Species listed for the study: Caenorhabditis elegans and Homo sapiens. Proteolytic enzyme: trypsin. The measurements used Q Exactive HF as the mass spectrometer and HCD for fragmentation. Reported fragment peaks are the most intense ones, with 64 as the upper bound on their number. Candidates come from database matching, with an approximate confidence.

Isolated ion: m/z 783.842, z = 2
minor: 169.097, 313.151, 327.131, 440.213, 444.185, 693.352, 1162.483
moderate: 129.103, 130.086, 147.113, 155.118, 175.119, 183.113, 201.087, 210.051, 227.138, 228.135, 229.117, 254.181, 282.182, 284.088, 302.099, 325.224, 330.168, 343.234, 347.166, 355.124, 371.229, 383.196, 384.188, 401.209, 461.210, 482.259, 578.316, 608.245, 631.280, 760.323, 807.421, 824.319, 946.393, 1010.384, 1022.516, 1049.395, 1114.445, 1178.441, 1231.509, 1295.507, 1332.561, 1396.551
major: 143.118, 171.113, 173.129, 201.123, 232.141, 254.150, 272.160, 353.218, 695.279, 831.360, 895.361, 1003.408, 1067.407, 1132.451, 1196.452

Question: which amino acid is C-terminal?
Arginine [R].

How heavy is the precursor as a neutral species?
Mass (neutral) 1565.669 Da, computed as (m/z − 1.00728) × 2.

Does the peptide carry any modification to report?
Yes, namely oxidation on M11.

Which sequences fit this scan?
AVTVEGDAESM(ox)NDGR, probability 0.99

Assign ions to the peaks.
175.119 -> y1 | 232.141 -> y2 | 347.166 -> y3 | 461.210 -> y4 | 608.245 -> y5 | 695.279 -> y6 | 824.319 -> y7 | 895.361 -> y8 | 1010.384 -> y9 | 1067.407 -> y10 | 1196.452 -> y11 | 1295.507 -> y12 | 171.113 -> b2 | 272.160 -> b3 | 371.229 -> b4 | 444.185 -> y4-NH3 | 631.280 -> y6-CH4SO | 760.323 -> y7-CH4SO | 831.360 -> y8-CH4SO | 946.393 -> y9-CH4SO | 1003.408 -> y10-CH4SO | 1049.395 -> y10-H2O | 1132.451 -> y11-CH4SO | 1178.441 -> y11-H2O | 1332.561 -> y13-CH4SO | 254.150 -> b3-H2O | 353.218 -> b4-H2O | 482.259 -> b5-H2O | 143.118 -> a2 | 343.234 -> a4 | 173.129 -> internal-VT-CO | 183.113 -> internal-VT-H2O | 201.087 -> internal-AE | 201.123 -> internal-VT | 229.117 -> internal-VE | 284.088 -> internal-EGD-H2O | 302.099 -> internal-EGD | 330.168 -> internal-TVE